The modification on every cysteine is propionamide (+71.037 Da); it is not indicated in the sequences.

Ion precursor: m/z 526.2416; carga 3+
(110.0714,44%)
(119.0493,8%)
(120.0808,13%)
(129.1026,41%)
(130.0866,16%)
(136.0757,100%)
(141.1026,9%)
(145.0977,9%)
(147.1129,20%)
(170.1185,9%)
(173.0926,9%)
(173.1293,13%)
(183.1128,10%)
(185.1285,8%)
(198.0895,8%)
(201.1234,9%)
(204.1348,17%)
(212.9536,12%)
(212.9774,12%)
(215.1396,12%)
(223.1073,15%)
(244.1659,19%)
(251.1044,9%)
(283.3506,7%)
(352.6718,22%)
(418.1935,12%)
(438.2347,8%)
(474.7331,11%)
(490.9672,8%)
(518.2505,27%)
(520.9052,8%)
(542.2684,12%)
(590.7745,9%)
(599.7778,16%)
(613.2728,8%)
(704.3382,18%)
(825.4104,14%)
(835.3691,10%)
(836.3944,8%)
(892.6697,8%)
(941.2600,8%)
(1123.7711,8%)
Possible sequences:
  QSYYSLMHEAYGK (99%)
Mods: none | Calculated mass: 1575.7028 Da | Explained intensity: 67% | Bonds covered: 8 of 12 | Protein match: Small ribosomal subunit protein uS9m (MRPS9, Q58DQ5) | Location: 156-168 | Taxon: Bos taurus | Neutral mass: 1575.703 Da | Order not fixed by the main ion series: Q1-Y3, H8-E9, A10-Y11
Fragment ions: 110.0714 is imm(H); 129.1026 is y1-H2O; 130.0866 is y1-NH3; 136.0757 is imm(Y); 147.1129 is y1; 173.1293 is int(SL-CO); 183.1128 is int(SL-H2O); 198.0895 is b2-H2O; 201.1234 is int(SL); 204.1348 is y2; 223.1073 is int(SY-CO); 251.1044 is int(SY); 352.6718 is y6(2+); 418.1935 is y7(2+); 438.2347 is y4; 474.7331 is y8(2+); 518.2505 is y9(2+); 590.7745 is y10-H2O(2+); 599.7778 is y10(2+); 704.3382 is y6; 835.3691 is y7

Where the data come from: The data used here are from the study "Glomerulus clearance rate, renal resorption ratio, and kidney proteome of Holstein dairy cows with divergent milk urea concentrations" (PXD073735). Sample origin: Bos taurus. The sample: strain: German Holstein; material: kidney cortex and medulla; medium: total mixed ration, 15% crude protein. Cleavage enzyme: trypsin. Measured on Q Exactive HF.